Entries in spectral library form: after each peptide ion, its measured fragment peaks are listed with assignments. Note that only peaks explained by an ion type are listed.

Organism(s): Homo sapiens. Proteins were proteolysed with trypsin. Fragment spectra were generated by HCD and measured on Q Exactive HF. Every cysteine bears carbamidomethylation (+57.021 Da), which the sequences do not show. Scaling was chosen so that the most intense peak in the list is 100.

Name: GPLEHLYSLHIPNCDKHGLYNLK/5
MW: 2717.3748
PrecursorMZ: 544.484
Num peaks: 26
127.087 40 a2
129.103 18 y1-H2O
130.087 9 y1-NH3
136.076 14 imm Y
147.113 13 y1
155.082 22 b2
212.104 8 internal-PN
223.156 10 internal-HL-CO
251.151 11 internal-HL
380.192 9 internal-LEH
422.738 24 y7^2+
486.791 8 y8^2+
486.911 24 y12^3+
487.162 17 internal-PNCD
534.269 7 b5
537.308 11 y4
574.298 20 b10^2+
681.335 12 y11^2+
691.352 8 y17^3+
707.413 27 y6
721.351 12 y12-NH3^2+
729.863 100 y12^2+
786.408 10 y13^2+
844.472 16 y7
992.527 10 b9-H2O
1010.541 16 b9
Chance of being right: 0.99